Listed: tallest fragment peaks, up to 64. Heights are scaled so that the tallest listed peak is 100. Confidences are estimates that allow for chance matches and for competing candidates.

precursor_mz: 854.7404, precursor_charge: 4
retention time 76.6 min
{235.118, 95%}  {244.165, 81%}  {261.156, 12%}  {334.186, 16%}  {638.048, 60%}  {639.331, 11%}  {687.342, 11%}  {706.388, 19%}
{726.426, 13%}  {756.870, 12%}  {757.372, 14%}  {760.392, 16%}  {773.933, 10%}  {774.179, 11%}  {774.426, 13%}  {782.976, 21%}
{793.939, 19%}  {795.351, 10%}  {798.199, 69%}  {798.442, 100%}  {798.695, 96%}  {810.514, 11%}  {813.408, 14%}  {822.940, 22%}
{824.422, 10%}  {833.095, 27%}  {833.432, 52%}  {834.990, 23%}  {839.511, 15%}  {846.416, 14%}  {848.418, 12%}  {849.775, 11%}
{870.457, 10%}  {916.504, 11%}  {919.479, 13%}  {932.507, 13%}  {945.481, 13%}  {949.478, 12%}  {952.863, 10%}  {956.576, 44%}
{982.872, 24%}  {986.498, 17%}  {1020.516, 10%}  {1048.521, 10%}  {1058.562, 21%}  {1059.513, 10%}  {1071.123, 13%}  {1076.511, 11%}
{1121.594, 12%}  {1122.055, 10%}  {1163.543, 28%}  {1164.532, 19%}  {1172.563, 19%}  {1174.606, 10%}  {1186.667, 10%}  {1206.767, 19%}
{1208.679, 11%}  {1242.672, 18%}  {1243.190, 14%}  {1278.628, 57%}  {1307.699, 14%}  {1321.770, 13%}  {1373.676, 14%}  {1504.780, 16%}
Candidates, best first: {"LIPHVTSAINTELDPHILSASPSVISRPIIPK": "probable, 90%"}
Elemental formula: C155H259N41O45
Precursor error: +2.5 ppm
Bonds covered: 12 of 31
Protein match: Uncharacterized protein KIAA1958 homolog (Q8C4P0)
Position in protein: 252-283
Precursor neutral mass: 3414.932 Da
Residues whose order the peaks leave open: H4-V5, T6-I9, N10-D14, P15-H16, S19-S21, P22-I25, S26-P28, P31-K32
Peak assignments: 244.165 [y2]; 334.186 [internal PHV]; 638.048 [y18^3+]; 726.426 [y14^2+]; 773.933 [y29^4+]; 774.179 [y29^4+ iso1]; 774.426 [y29^4+ iso2]; 782.976 [y15^2+]; 798.199 [y30^4+]; 798.442 [y30^4+ iso1]; 798.695 [y30^4+ iso2]; 810.514 [y7]; 839.511 [y16^2+]; 952.863 [y27^3+]; 956.576 [y18^2+]; 982.872 [b28^3+]; 1206.767 [y11]; 1242.672 [y23^2+]; 1504.780 [b14]

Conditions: Sample source (organism): Mus musculus. Conditions of this sample: strain: NRAS-mutated mouse melanoma cells; material: cultured melanoma cells; medium: HAM F-12 with 10% fetal bovine serum; extract: anti-ARAF immunoprecipitation, on-bead tryptic digest. Proteins were digested with trypsin. Mass spectrometer Q Exactive HF-X, fragmentation HCD.